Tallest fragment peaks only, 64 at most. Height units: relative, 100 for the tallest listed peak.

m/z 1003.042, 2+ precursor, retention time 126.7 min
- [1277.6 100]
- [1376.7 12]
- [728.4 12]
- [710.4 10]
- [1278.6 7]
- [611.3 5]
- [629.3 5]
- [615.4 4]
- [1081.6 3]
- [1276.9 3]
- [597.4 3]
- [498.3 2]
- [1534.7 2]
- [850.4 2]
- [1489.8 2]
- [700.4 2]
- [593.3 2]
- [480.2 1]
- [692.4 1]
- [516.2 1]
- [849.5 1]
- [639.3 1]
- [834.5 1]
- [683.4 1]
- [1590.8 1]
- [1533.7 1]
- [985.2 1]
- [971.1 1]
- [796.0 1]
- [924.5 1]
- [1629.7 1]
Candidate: LSDVTLVPVSC[Carbamidomethyl]SELEK[TMT6plex], 0.90
Matched intensity: 84% | Bonds covered: 5 of 15 | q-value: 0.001 | Protein: Putative hydrolase DDAH2 (DDAH2, O95865) | Location: 252-267
Fragment matches:
b5-H2O 498.3
b5 516.2
b6-H2O 611.3
b6 629.3
b7-H2O 710.4
b7 728.4
y5 834.5
b9 924.5
y7 1081.6
y9 1277.6
y9 M+1 1278.6
y10 1376.7

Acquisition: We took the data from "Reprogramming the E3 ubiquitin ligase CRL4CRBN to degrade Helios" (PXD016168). The biological source of the sample is Homo sapiens. Cleaved with trypsin. Acquisition: CID on Orbitrap Fusion Lumos. Expect fragment mass errors of up to 0.5 m/z.